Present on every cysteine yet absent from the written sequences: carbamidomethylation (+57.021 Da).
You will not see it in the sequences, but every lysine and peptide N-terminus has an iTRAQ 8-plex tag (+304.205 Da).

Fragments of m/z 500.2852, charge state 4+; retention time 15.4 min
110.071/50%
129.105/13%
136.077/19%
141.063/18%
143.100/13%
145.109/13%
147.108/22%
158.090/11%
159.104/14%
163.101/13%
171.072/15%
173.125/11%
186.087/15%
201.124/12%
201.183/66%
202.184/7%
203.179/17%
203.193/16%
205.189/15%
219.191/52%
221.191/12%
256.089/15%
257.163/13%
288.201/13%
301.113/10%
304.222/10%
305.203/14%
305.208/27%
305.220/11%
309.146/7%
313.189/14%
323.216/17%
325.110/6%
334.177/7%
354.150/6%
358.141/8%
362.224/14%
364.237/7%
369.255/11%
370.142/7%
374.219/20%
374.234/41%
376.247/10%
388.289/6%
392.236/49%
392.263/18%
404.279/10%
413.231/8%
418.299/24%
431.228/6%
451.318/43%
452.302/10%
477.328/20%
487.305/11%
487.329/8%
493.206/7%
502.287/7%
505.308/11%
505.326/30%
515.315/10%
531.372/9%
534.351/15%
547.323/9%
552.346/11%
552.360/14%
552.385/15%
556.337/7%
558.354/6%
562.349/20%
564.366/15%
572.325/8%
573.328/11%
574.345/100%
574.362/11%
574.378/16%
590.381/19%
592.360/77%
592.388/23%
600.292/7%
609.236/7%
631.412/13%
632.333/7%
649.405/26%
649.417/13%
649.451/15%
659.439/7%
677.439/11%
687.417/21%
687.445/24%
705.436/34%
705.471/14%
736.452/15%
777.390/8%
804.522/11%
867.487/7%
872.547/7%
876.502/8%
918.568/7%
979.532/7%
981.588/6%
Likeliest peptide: SISIVGGADGTSPTK
Estimated probability: 99%
Mods: only the fixed ones
Chemical formula: C72[13C]14H148N22[15N]2O29
Monoisotopic mass: 1997.1254 Da
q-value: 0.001
Protein match: PITH domain-containing protein (Ahy_B10g100503, A0A444WX18)
Residues: 81-95
Organism: Arachis hypogaea
Neutral mass: 1997.112 Da
Order not fixed by the main ion series: S1-I2, A8-T11
Marked peaks: 574.35 -> b3-H2O, 592.36 -> b3, 451.32 -> y1, 705.44 -> b4, 505.33 -> b2, 687.45 -> b4-H2O, 477.33 -> a2, 564.37 -> a3, 534.35 -> y2-H2O, 736.45 -> y4, 186.09 -> int GGA, 552.36 -> y2, 631.41 -> y3-H2O, 649.42 -> y3, 804.52 -> b5, 301.11 -> int GGAD, 876.50 -> y6-H2O, 918.57 -> b7

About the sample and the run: The material is from Arachis hypogaea. The sample: run type: fraction series; material: shell; extract: high-pH reversed-phase peptide fraction; itraq channels: mixed treatment conditions. Proteins were subjected to digestion with trypsin. Note that the instrument was TripleTOF 5600.